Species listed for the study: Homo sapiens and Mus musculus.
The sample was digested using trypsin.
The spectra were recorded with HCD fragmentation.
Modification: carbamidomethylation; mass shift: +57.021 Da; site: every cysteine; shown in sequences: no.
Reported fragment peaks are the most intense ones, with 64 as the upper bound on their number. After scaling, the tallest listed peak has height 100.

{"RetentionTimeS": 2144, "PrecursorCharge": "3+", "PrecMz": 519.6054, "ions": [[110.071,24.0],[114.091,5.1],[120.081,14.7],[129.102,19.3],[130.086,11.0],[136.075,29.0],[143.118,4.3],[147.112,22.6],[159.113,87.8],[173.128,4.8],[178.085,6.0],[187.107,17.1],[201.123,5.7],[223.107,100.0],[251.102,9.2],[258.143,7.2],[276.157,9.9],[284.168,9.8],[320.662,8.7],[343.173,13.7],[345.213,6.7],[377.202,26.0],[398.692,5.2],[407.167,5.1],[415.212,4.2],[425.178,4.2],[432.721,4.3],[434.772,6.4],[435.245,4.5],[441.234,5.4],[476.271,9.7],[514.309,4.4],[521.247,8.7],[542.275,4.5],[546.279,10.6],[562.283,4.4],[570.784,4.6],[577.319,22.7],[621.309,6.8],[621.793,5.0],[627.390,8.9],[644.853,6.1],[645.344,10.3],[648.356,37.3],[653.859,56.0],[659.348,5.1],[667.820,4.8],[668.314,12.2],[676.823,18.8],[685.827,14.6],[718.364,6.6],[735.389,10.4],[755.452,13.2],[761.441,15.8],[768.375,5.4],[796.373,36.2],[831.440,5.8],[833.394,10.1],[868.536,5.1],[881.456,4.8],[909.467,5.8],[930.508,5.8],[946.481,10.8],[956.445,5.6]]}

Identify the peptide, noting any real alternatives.
  SYNRFQIATVTEK (prob. 99%)

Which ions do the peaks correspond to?
ion	m/z
a2	223.107
y11^2	653.859
y6	648.356
b6	796.373
imm. Y	136.075
y3	377.202
y5	577.319
y1	147.112
y1-H2O	129.102
y7	761.441
imm. F	120.081
b5	668.314
y1-NH3	130.086
internal NRFQ	546.279
y12^2	735.389
y11-NH3^2	645.344
y2	276.157
y4	476.271
b2	251.102
b4	521.247
y2-H2O	258.143
y11-H2O^2	644.853
internal TV	201.123
a6	768.375
b6^2	398.692
internal TV-CO	173.128

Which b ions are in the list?
b2, b4, b5 and b6.